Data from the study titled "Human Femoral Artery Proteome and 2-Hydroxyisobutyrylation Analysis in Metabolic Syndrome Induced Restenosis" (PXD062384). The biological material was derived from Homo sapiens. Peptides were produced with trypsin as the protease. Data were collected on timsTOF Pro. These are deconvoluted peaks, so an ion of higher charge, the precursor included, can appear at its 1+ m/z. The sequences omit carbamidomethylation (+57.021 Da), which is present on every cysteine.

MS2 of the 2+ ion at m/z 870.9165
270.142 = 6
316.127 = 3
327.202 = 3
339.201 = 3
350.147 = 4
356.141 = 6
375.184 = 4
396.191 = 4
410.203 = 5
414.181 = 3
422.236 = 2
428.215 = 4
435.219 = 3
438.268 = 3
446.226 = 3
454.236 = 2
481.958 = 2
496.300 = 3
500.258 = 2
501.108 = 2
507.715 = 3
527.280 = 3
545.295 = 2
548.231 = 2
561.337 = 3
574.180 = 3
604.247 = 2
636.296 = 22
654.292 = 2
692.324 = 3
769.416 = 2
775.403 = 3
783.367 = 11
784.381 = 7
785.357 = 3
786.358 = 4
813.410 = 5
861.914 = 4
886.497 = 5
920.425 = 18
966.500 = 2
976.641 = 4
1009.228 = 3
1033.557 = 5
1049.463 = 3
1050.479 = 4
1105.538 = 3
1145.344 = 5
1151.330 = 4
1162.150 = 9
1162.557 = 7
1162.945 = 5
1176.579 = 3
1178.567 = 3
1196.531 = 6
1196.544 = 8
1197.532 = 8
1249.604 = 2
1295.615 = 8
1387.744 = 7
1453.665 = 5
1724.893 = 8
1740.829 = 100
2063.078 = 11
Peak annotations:
ion	m/z
b3-H2O	270.142
b4	375.184
internal-FEH	414.181
b5-H2O	428.215
b5	446.226
b6-H2O	527.280
b6	545.295
y4-NH3	548.231
y5	636.296
y6	783.367
precursor-H2O++	861.914
y7	920.425
y8	1049.463
b10	1105.538
b11	1176.579
y9	1196.531
y9 isotope	1197.532
y10	1295.615
y12	1453.665
precursor	1740.829
Interpretation: SSLSAVFEHFAMMQR, very strong, 99%
Mods: none | Mass error: +3.5 ppm | Cleavages seen: 9 of 14 | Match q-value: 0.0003 | Protein: Vitronectin (VTN, P04004) | Protein positions: 296-310 | Protein's organism: Homo sapiens | Specificity: one end was not made by the enzyme